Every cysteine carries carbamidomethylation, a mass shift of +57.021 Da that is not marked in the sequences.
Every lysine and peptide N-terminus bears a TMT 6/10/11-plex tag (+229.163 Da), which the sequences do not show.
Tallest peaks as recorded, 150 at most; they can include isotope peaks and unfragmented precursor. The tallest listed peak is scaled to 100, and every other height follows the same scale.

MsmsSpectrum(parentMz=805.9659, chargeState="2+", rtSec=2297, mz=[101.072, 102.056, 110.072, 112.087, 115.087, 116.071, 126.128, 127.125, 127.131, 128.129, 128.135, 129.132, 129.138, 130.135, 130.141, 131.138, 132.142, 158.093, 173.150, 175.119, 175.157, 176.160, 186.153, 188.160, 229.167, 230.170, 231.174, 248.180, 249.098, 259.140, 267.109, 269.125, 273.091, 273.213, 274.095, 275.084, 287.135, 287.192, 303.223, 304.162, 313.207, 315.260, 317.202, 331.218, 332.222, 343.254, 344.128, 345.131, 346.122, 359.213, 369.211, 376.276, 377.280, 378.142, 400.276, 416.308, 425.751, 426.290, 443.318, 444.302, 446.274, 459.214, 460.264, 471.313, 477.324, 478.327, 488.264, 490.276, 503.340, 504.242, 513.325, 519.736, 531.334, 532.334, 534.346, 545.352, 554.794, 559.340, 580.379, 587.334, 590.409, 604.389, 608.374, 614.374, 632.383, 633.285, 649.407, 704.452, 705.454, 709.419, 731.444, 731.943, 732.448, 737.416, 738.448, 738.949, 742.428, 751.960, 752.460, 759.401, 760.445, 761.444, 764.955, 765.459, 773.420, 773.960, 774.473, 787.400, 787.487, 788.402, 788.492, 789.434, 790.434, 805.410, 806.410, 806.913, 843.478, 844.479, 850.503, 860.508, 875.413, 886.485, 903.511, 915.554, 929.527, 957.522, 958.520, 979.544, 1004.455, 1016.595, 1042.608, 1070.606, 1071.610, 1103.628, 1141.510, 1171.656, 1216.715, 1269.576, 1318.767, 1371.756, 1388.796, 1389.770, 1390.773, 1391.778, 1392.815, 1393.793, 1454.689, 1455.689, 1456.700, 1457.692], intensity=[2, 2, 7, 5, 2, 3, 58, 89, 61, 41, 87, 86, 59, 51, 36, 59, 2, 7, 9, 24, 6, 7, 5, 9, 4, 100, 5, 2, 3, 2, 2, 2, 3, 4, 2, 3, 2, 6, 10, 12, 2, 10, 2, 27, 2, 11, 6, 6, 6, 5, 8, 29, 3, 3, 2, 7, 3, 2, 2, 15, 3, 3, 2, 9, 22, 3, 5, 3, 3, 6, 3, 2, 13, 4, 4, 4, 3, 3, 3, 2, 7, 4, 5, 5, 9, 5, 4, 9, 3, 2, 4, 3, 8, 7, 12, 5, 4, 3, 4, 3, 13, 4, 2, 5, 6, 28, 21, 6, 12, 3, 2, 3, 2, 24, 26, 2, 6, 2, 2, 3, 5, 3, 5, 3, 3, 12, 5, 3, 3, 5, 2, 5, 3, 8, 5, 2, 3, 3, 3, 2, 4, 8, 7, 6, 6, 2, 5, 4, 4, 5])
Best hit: TLSTQM(ox)NITK (high, 99%)
Theoretical neutral mass: 1609.9115 Da | Precursor mass error: +3.6 ppm | Source protein: Titin (Ttn, A2ASS6) | Neutral mass: 1609.917 Da | Order not fixed by the main ion series: none
Matched peaks:
ion	m/z
immonium Q	101.072
reporter	126.128
reporter	127.125
reporter	127.131
reporter	128.129
reporter	128.135
reporter	129.132
reporter	129.138
reporter	130.135
reporter	130.141
reporter	131.138
reporter M+1	132.142
tag ion	230.170
tag ion M+1	231.174
a1	303.223
b1	331.218
b1 M+1	332.222
y1	376.276
y1 M+1	377.280
a2	416.308
b2-H2O	426.290
b2	444.302
y2	477.324
y2 M+1	478.327
y6(2+)	490.276
a3	503.340
b3-H2O	513.325
b3	531.334
b3 M+1	532.334
y3	590.409
a4	604.389
b4-H2O	614.374
b4	632.383
y4	704.452
y4 M+1	705.454
a5	732.448
b5-H2O	742.428
b5	760.445
b5 M+1	761.444
precursor-CH4SO(2+)	773.960
y5-CH4SO	787.487
y5-CH4SO M+1	788.492
b6-CH4SO	843.478
b6-CH4SO M+1	844.479
b7-CH4SO	957.522
b7-CH4SO M+1	958.520
y6	979.544
y7-CH4SO	1016.595
b8-CH4SO	1070.606
b8-CH4SO M+1	1071.610
y8-CH4SO	1103.628
b9-CH4SO	1171.656
y9-CH4SO	1216.715
Likely co-fragmented peptide: IQHELEEAEER (2+), giving y1 175.119, y2 304.162, b2 471.313, y4 504.242, b3 608.374, y5 633.285, b4 737.416, b5 850.503, y7 875.413, y8 1004.455, y9 1141.510, y10 1269.576

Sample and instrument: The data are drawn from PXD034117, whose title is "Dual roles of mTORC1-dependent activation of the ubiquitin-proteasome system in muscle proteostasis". Sample: Mus musculus. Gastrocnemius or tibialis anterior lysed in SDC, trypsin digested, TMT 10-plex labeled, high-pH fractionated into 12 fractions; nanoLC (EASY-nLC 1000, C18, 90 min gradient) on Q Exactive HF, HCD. Conditions of this sample: material: skeletal muscle. The proteins had been digested by trypsin. MS/MS acquired on Q Exactive HF.